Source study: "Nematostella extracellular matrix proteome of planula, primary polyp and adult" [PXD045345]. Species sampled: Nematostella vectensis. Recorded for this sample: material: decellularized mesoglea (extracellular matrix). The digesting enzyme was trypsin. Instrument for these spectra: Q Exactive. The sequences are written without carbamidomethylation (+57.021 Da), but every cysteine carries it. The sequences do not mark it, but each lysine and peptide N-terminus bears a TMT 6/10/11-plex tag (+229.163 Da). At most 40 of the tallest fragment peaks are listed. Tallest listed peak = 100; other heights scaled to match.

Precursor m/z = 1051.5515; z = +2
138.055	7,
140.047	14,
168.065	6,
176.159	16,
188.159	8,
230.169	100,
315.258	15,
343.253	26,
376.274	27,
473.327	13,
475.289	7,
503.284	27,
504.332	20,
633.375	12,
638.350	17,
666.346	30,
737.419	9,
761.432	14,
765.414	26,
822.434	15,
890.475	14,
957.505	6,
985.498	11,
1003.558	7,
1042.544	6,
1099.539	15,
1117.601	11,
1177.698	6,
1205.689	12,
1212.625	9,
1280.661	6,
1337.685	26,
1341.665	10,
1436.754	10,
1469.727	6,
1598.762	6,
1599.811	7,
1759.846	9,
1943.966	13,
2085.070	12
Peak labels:
y1 +K	376.274
y2 +Q	504.332
y3 +E	633.375
y4 +Q	761.432
y5 +E	890.475
y6 +I	1003.558
y7 +N	1117.601
y8 +Y	1280.661
y9 +G	1337.685
y10 +V	1436.754
y11 +Y	1599.811
y12 +C	1759.846
b1 +L	343.253
b2 +C	503.284
b3 +Y	666.346
b4 +V	765.414
b5 +G	822.434
b6 +Y	985.498
b7 +N	1099.539
b8 +I	1212.625
b9 +E	1341.665
b10 +Q	1469.727
b11 +E	1598.762
a1	315.258
a2	475.289
a3	638.350
a4	737.419
a6	957.505
precursor-H2O 2+	1042.544
intact tag	230.169
What it could be:
* LCYVGYNIEQEQK 0.99
Calculated monoisotopic mass: 2101.0920 Da; Error: -1.7 ppm; Cleavages seen: 12 of 12; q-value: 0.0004; Species: Nematostella vectensis; Observed mass: 2101.088 Da; Order taken from the database: none